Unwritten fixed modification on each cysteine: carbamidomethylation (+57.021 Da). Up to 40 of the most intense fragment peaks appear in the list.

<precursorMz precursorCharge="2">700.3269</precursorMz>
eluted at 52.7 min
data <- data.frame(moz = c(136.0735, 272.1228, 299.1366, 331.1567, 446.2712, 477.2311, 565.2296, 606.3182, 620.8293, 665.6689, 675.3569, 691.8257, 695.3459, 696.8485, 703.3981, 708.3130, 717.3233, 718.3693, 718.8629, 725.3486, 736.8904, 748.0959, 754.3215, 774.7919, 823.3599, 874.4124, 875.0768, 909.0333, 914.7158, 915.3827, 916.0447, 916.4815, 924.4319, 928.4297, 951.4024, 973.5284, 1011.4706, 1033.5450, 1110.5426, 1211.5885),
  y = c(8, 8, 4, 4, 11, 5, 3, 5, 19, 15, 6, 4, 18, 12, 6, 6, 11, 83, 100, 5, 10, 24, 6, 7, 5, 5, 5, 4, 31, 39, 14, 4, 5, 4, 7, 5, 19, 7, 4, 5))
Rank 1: STTVSGLFDDTEK
Confidence: 90%
Chemical formula: C59H94N14O25; Error: -8.7 ppm; Intensity explained: 9%; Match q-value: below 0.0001; Source protein: Uncharacterized protein (CPM_1305, A0A1N5VC02); Protein positions: 67-79; Neutral mass: 1398.639 Da; Residues the ladder does not order: S1-T2, G6-L7, F8-K13
Peak identities:
1011.4706: y9
272.1228: b3-H2O
754.3215: y6
924.4319: y8
1211.5885: y11
1110.5426: y10
691.8257: precursor-NH3 2+

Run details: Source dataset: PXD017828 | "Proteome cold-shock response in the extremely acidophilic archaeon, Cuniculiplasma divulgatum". The sample originates from Cuniculiplasma divulgatum. The sample: strain: S5 (JCM 30642T); material: cells; medium: modified DSMZ medium 88. For digestion, trypsin was used.